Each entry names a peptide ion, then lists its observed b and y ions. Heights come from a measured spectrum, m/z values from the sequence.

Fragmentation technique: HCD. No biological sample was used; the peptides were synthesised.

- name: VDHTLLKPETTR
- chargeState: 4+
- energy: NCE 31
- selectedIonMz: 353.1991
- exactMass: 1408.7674
ProductMz Abund Ion
175.119 8.86 y1
176.584 0.66 b3^2+
276.167 4.21 y2
302.158 57.37 y5^2+
352.162 2.29 b3
366.206 9.67 y6^2+
377.214 24.32 y3
399.231 5.44 y10^3+
422.748 2.58 y7^2+
437.574 10.37 y11^3+
453.209 1.23 b4
479.290 4.29 y8^2+
506.257 24.16 y4
517.287 0.57 b9^2+
529.814 13.27 y9^2+
566.293 0.51 b5
598.343 0.44 y10^2+
603.310 100.00 y5
731.405 7.56 y6
844.489 5.08 y7
957.573 0.30 y8
//

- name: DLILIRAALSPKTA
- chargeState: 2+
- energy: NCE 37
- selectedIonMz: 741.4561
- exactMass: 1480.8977
ProductMz Abund Ion
191.103 14.58 y2
229.118 51.37 b2
319.198 9.12 y3
342.202 38.99 b3
416.250 22.18 y4
433.777 1.92 b8^2+
455.286 14.17 b4
503.282 4.61 y5
568.370 2.74 b5
696.932 17.11 b13^2+
724.472 14.97 b6
758.441 1.85 y8
795.509 6.41 b7
866.546 22.17 b8
914.542 5.54 y9
979.630 42.24 b9
1027.626 9.47 y10
1066.662 100.00 b10
1140.710 14.64 y11
1253.794 4.88 y12
1291.810 11.89 b12
//

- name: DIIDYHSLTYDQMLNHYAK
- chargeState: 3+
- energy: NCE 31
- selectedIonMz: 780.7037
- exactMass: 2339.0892
ProductMz Abund Ion
147.113 23.06 y1
218.150 13.55 y2
229.118 100.00 b2
342.202 12.61 b3
373.203 5.06 y6^2+
381.213 32.86 y3
457.229 16.08 b4
518.272 33.57 y4
560.266 3.98 y9^2+
632.315 54.54 y5
641.798 9.78 y10^2+
692.322 8.51 y11^2+
745.399 64.55 y6
748.864 3.21 y12^2+
757.352 18.35 b6
792.380 11.66 y13^2+
844.384 17.40 b7
860.909 44.70 y14^2+
876.440 45.65 y7
942.441 22.72 y15^2+
957.468 16.17 b8
999.954 28.59 y16^2+
1004.498 16.74 y8
1056.496 34.62 y17^2+
1058.515 20.61 b9
1119.525 26.56 y9
1221.579 3.72 b10
1282.589 19.02 y10
1336.606 15.95 b11
1383.636 15.89 y11
1464.664 3.54 b12
1496.720 5.25 y12
1583.752 9.73 y13
//

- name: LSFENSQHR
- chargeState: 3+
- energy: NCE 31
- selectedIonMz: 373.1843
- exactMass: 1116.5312
ProductMz Abund Ion
175.119 58.79 y1
201.123 22.22 b2
312.178 31.32 y2
321.159 17.30 y5^2+
385.681 14.44 y6^2+
440.236 17.41 y3
459.215 27.49 y7^2+
502.731 21.44 y8^2+
527.268 44.09 y4
641.311 94.58 y5
770.354 100.00 y6
//

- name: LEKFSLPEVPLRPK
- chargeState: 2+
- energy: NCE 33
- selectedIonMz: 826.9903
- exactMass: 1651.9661
ProductMz Abund Ion
147.113 1.49 y1
243.134 3.35 b2
244.166 1.91 y2
371.229 3.73 b3
400.267 0.88 y3
518.297 12.63 b4
605.329 7.66 b5
610.404 19.31 y5
641.880 1.07 y11^2+
705.927 10.37 y12^2+
709.472 10.85 y6
718.413 11.60 b6
770.448 1.82 y13^2+
838.515 2.84 y7
935.567 100.00 y8
1043.577 1.27 b9
1048.651 12.48 y9
1135.683 27.56 y10
1282.752 19.97 y11
1409.815 0.93 b12
1410.847 2.66 y12
//

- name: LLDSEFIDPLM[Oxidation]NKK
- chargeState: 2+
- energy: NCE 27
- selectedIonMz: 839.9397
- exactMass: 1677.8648
ProductMz Abund Ion
147.113 6.38 y1
227.175 13.40 b2
342.202 13.71 b3
389.251 8.51 y3
429.234 3.80 b4
536.286 6.45 y4
558.277 12.93 b5
561.305 2.17 y9^2+
669.342 16.41 y11^2+
705.345 21.75 b6
726.856 27.39 y12^2+
746.423 100.00 y6
783.398 7.01 y13^2+
818.429 14.09 b7
861.450 46.07 y7
933.456 31.01 b8
974.534 27.54 y8
1121.602 29.15 y9
1337.677 3.93 y11
1452.704 10.57 y12
//